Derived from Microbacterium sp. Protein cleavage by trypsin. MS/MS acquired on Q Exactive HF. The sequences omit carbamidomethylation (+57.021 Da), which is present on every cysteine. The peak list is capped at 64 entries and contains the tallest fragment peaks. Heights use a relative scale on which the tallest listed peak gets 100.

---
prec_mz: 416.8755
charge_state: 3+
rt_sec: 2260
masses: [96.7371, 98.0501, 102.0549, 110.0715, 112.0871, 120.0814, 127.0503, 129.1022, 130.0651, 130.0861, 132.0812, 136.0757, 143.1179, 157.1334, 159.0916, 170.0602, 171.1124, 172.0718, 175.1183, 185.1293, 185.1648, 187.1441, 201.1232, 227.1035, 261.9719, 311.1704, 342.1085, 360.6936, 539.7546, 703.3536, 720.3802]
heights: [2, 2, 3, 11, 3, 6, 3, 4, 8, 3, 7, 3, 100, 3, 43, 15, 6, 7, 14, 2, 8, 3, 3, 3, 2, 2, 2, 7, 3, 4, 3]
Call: GIWGDPERYR
Estimated probability: 90%
Close rivals: none close
Formula: C56H81N17O16; Mass error: -0.0 ppm; Cleavages seen: 3 of 9; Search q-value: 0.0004; Order not fixed by the main ion series: G1-I2, W3-D5, P6-Y9
Peak assignments: 175.1183 -> y1+; 720.3802 -> y5+; 360.6936 -> y5++; 539.7546 -> y8++; 171.1124 -> b2+; 703.3536 -> y5-NH3+; 143.1179 -> a2+; 227.1035 -> internal PE; 102.0549 -> Imm-E; 112.0871 -> Imm-R-NH3; 136.0757 -> Imm-Y; 159.0916 -> Imm-W